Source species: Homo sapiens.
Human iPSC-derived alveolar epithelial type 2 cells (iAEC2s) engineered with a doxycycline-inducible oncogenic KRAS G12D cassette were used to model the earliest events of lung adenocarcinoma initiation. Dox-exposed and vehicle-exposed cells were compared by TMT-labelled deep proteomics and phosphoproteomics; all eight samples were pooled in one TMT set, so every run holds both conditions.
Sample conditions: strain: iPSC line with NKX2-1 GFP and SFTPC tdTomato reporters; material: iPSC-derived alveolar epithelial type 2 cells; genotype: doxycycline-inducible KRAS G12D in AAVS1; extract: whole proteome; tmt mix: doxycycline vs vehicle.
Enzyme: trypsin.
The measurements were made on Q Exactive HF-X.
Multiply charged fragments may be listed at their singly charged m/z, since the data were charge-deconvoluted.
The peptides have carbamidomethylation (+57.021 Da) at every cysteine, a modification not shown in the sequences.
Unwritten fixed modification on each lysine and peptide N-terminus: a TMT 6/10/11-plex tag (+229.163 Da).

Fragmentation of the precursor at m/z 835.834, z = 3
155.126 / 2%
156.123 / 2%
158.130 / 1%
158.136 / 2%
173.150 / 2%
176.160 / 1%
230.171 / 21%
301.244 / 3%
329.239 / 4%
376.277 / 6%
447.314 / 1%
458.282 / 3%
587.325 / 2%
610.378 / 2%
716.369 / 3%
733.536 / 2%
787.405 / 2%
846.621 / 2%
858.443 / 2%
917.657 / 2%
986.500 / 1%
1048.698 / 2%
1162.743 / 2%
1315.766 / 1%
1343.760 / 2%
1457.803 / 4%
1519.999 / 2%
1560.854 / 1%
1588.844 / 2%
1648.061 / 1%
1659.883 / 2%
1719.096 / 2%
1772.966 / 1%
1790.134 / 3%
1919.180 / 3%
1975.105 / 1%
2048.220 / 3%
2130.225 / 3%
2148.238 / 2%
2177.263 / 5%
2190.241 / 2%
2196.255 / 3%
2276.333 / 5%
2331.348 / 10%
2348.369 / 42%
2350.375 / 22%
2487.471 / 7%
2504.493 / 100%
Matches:
  VEEEAAQKNMALKK (confident)
PTMs: only the fixed ones
Molecular formula: C99[13C]16H197N23[15N]4O31S
Bonds covered: 13 of 13
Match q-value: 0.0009
Taxon: Homo sapiens
Order not shown by the fragments: none
Labelled peaks:
whole tag: 230.171
a1: 301.244
b1: 329.239
y1: 376.277
b2: 458.282
b3: 587.325
b4: 716.369
y2: 733.536
b5: 787.405
y3: 846.621
b6: 858.443
y4: 917.657
b7: 986.500
y5: 1048.698
y6: 1162.743
a8: 1315.766
b8: 1343.760
b9: 1457.803
y7: 1519.999
a10: 1560.854
b10: 1588.844
y8: 1648.061
b11: 1659.883
y9: 1719.096
b12: 1772.966
y10: 1790.134
y11: 1919.180
y12: 2048.220
b13: 2130.225
y13: 2177.263